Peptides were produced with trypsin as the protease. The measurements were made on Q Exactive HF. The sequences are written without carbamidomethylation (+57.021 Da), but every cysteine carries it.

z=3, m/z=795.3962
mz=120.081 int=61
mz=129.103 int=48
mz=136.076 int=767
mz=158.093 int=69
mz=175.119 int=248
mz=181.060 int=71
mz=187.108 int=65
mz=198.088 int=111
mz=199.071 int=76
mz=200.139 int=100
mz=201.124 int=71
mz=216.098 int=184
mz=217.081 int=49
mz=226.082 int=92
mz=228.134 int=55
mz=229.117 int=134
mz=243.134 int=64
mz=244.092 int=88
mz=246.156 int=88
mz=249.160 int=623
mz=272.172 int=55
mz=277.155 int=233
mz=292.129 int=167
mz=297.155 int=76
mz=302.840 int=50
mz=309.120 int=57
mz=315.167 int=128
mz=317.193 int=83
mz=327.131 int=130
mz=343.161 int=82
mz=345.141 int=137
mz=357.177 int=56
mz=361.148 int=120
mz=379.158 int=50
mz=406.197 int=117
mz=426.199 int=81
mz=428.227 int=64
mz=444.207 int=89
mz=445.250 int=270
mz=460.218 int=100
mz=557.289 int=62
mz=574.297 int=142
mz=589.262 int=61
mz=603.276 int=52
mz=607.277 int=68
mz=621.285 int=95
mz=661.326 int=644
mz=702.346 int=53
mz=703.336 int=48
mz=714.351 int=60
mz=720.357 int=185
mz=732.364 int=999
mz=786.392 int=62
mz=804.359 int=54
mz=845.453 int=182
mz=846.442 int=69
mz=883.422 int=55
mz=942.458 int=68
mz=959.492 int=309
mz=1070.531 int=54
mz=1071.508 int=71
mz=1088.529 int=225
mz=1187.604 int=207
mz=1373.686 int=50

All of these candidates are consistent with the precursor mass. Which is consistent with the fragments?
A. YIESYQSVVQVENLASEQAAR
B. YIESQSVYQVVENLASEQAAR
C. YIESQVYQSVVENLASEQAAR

Answer: C

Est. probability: 0.99
Fragment assignments:
* 732.364 = y7
* 136.076 = imm(Y)
* 661.326 = y6
* 249.160 = a2
* 959.492 = y9
* 445.250 = y4
* 175.119 = y1
* 277.155 = b2
* 1088.529 = y10
* 1187.604 = y11
* 720.357 = b6
* 216.098 = internal SQ
* 845.453 = y8
* 292.129 = internal YQ
* 574.297 = y5
* 345.141 = internal ESQ
* 229.117 = internal VE
* 327.131 = internal ESQ-H2O
* 315.167 = internal SQV
* 361.148 = internal YQS-H2O
* 406.197 = b3
* 198.088 = internal SQ-H2O
* 200.139 = internal QV-CO
* 621.285 = b5
* 226.082 = internal EN-H2O
* 444.207 = internal ESQV
* 246.156 = y2
* 244.092 = internal EN
* 317.193 = y3
* 343.161 = internal VEN
* 297.155 = internal SQV-H2O
* 199.071 = internal ES-H2O
* 1071.508 = y10-NH3
* 201.124 = internal VE-CO
* 158.093 = y1-NH3
* 942.458 = y9-NH3
* 187.108 = internal SV
* 243.134 = internal IE
* 428.227 = y4-NH3
* 714.351 = y7-H2O
* 357.177 = internal ENL
* 883.422 = b7
* 228.134 = internal QV
* 1070.531 = y10-H2O
* 702.346 = b6-H2O
* 603.276 = b5-H2O
* 1373.686 = y13
* 379.158 = internal YQS
* 217.081 = internal ES
* 703.336 = b6-NH3